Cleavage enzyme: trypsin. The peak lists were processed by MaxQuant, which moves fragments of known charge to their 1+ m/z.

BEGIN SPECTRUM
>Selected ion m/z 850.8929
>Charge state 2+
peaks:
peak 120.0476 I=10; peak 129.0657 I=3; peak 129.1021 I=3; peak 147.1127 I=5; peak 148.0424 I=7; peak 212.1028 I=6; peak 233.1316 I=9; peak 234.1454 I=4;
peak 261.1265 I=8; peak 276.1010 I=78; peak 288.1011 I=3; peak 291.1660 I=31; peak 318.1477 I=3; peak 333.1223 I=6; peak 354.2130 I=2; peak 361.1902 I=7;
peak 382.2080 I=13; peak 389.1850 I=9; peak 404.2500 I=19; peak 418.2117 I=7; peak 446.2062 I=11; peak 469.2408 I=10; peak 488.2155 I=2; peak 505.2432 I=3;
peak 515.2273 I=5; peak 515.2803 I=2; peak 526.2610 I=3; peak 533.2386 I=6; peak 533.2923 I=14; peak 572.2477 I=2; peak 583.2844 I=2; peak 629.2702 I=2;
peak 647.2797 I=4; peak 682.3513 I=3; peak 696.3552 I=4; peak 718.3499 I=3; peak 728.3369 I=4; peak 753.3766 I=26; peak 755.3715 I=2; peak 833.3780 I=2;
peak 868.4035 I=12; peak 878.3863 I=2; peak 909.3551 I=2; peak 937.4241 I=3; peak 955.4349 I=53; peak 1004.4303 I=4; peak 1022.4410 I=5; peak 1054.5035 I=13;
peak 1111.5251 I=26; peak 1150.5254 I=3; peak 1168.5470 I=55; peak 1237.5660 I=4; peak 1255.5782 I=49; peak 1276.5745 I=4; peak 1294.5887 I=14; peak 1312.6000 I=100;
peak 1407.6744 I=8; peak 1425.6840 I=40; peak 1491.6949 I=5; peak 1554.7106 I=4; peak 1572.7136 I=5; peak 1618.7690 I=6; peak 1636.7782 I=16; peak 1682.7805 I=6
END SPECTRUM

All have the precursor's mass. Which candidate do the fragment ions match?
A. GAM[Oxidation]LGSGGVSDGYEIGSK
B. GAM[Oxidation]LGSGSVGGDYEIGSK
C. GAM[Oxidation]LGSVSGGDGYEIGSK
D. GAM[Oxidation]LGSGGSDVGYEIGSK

A
Count of matched b and y ions: 23 for A, 19 for B, 19 for C and 20 for D.

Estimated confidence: almost certain, 99%
Peaks accounted for: 129.0657 is b2, 129.1021 is y1-H2O, 147.1127 is y1, 212.1028 is b3-CH4SO, 233.1316 is int(M[Oxidation]L-CO), 234.1454 is y2, 261.1265 is int(M[Oxidation]L), 276.1010 is b3, 291.1660 is y3, 318.1477 is int(M[Oxidation]LG), 361.1902 is a4, 382.2080 is b5-CH4SO, 389.1850 is b4, 404.2500 is y4, 418.2117 is a5, 446.2062 is b5, 469.2408 is b6-CH4SO, 505.2432 is a6, 515.2273 is b6-H2O, 515.2803 is y5-H2O, 526.2610 is b7-CH4SO, 533.2386 is b6, 533.2923 is y5, 572.2477 is b7-H2O, 583.2844 is b8-CH4SO, 629.2702 is b8-H2O, 647.2797 is b8, 682.3513 is b9-CH4SO, 696.3552 is y6, 728.3369 is b9-H2O, 753.3766 is y7, 833.3780 is b10, 868.4035 is y8, 937.4241 is y9-H2O, 955.4349 is y9, 1054.5035 is y10, 1111.5251 is y11, 1150.5254 is y12-H2O, 1168.5470 is y12, 1237.5660 is y13-H2O, 1255.5782 is y13, 1294.5887 is y14-H2O, 1312.6000 is y14, 1407.6744 is y15-H2O, 1425.6840 is y15, 1554.7106 is y16-H2O, 1572.7136 is y16